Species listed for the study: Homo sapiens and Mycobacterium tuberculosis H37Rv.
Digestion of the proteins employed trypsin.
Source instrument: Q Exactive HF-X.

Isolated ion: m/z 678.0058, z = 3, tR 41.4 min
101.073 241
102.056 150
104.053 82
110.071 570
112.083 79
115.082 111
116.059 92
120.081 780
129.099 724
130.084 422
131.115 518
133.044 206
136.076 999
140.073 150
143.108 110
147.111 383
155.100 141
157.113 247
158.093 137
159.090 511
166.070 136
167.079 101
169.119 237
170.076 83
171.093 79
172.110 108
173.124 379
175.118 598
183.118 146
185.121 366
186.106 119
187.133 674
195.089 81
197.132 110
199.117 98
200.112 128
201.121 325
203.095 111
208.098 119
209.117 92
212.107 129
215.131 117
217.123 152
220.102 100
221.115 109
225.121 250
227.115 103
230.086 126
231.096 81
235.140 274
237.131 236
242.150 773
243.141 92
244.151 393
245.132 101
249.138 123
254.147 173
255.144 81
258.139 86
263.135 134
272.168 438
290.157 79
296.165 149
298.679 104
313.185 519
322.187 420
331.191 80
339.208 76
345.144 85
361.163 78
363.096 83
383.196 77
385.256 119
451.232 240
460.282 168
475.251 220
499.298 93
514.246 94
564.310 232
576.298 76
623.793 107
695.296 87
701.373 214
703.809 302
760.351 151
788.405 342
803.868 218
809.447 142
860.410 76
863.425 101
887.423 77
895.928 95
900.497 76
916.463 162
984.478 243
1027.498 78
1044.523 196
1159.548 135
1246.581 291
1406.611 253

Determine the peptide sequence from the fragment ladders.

Charge 3+ and m/z 678.0058 put the neutral mass of the precursor at 2030.996 Da.

y series from the C-terminal end, starting value H2O + H+ (19.018):
y1 175.118: +156.100 = R
y2 322.187: +147.069 = F
y3 451.232: +129.045 = E
y4 564.310: +113.078 = L/I
y5 701.373: +137.063 = H
y6 788.405: +87.032 = S
y7 916.463: +128.058 = Q
y8 1044.523: +128.060 = Q
y9 1159.548: +115.025 = D
y10 1246.581: +87.033 = S
y11 1406.611: +160.030 = C(+57.02)
Spacing between the final y ion and MH+: 625.39 = a stretch of undetermined residues

b ions, from the N-terminus, starting at a proton (1.007):
b2 242.150: +241.143 = a mass that would fit L/I + Q
b3 313.185: +71.035 = A

From b 313.185, y 1406.611 and the neutral mass: 313.21 = a stretch of undetermined residues

Result: [241.143 Da]A[313.21 Da]C(cam)SDQQSHLEFR, incomplete where a mass is shown. I and L are not distinguished.

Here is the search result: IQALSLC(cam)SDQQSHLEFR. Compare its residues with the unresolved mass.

241.143: IQ, 241.143 by calculation
313.21: LSL, 313.200 by calculation
Its calculated mass is 2030.984 Da, and the precursor gives 2030.996.

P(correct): 0.99
Peak labels: immonium E 102.056, immonium H 110.071, immonium F 120.081, immonium C(cam) 133.044, y1-NH3 158.093, y1 175.118, b2-NH3 225.121, b2 242.150, b3 313.185, y2 322.187, internal C(cam)SD 363.096, y3 451.232, y8-NH3++ 514.246, y4 564.310, y10++ 623.793, y11-NH3++ 695.296, y5 701.373, y11++ 703.809, y12++ 760.351, y6 788.405, y13++ 803.868, y14++ 860.410, y15-NH3++ 887.423, y15++ 895.928, y7 916.463, y8-NH3 1027.498, y8 1044.523, y9 1159.548, y10 1246.581, y11 1406.611